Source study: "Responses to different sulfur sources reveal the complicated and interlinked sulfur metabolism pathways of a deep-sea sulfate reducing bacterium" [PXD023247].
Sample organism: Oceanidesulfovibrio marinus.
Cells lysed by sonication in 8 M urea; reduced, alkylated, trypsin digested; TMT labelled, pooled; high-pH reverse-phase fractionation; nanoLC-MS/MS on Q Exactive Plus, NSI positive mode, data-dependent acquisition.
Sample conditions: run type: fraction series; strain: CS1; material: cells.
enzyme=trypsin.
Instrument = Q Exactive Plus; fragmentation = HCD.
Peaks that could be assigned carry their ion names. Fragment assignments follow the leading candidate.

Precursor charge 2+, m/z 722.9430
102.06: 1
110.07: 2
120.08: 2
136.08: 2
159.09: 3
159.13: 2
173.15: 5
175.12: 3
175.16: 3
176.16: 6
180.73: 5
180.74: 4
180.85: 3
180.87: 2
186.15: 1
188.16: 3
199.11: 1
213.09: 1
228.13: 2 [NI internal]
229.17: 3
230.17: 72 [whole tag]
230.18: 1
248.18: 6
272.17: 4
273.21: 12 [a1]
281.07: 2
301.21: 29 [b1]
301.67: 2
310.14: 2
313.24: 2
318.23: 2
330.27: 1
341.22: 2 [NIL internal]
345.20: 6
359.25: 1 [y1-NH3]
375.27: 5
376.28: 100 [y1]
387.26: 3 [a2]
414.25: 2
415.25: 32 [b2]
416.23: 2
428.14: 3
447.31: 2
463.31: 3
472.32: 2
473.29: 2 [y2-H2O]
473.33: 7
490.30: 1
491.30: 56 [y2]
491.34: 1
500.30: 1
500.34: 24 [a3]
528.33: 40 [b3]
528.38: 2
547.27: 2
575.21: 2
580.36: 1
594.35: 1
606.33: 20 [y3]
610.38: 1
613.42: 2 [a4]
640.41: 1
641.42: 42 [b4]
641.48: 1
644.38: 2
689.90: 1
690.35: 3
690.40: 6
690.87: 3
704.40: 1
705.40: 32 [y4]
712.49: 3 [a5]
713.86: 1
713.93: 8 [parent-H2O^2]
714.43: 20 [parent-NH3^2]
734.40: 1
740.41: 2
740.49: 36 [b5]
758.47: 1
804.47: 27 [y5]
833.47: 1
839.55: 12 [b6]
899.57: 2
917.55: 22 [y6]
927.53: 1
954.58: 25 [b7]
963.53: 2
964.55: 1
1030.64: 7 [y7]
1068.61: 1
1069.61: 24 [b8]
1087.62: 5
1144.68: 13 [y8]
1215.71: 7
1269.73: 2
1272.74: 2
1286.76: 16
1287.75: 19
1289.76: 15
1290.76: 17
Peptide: (tmt)-ANILVVDDK(tmt)
Estimated confidence: near certain
Modified residues: a TMT 6/10/11-plex tag on the N-terminus and a TMT 6/10/11-plex tag on K9
Bonds covered: 8 of 8
Neutral mass: 1443.871 Da
Order not shown by the fragments: none